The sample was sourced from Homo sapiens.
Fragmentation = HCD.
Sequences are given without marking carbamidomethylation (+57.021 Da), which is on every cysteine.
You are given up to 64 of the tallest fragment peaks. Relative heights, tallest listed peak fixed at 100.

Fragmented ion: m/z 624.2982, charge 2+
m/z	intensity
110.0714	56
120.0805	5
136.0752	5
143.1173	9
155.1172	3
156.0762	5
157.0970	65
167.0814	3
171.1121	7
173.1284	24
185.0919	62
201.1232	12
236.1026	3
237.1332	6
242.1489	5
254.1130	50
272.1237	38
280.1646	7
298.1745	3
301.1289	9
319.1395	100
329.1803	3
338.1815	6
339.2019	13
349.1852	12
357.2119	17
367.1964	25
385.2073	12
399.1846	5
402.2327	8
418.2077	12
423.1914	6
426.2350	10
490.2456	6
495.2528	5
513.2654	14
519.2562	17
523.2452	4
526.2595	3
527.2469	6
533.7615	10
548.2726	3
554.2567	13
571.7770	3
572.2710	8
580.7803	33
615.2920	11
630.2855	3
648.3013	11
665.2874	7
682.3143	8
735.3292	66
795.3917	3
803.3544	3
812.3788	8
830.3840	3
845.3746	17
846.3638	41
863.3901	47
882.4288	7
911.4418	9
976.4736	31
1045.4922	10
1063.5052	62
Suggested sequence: SPSLQSETVHY
Reliability: 0.99
Also possible: none found
Elemental formula: C54H82N14O20
Precursor error: -0.9 ppm
Matched intensity: 88%
Bond coverage: 10 of 10
Protein match: E3 ubiquitin-protein ligase MGRN1 (MGRN1, O60291)
Protein positions: 153-163
Taxon: Homo sapiens
Observed mass: 1246.582 Da
Marked peaks:
* 319.1395 = y2
* 735.3292 = y6
* 157.0970 = a2
* 185.0919 = b2
* 1063.5052 = y9
* 110.0714 = Imm-H
* 254.1130 = b3-H2O
* 863.3901 = y7
* 846.3638 = y7-NH3
* 272.1237 = b3
* 580.7803 = y10++
* 976.4736 = y8
* 367.1964 = b4-H2O
* 173.1284 = int SL-CO
* 519.2562 = y4
* 845.3746 = y7-H2O
* 357.2119 = a4
* 513.2654 = b5
* 418.2077 = y3
* 201.1232 = int SL
* 385.2073 = b4
* 648.3013 = y5
* 615.2920 = precursor-H2O++
* 1045.4922 = y9-H2O
* 533.7615 = b10++
* 426.2350 = int PSLQ
* 301.1289 = y2-H2O
* 911.4418 = b9-H2O
* 572.2710 = y10-NH3++
* 812.3788 = b8-H2O
* 280.1646 = int PSL-H2O
* 423.1914 = y7-H2O++
* 237.1332 = int VH
* 338.1815 = int TVH
* 136.0752 = Imm-Y
* 495.2528 = b5-H2O
* 242.1489 = int LQ
* 523.2452 = y9-H2O++
* 329.1803 = int SLQ
* 298.1745 = int PSL
* 167.0814 = b2-H2O
* 630.2855 = y5-H2O
* 830.3840 = b8
* 571.7770 = y10-H2O++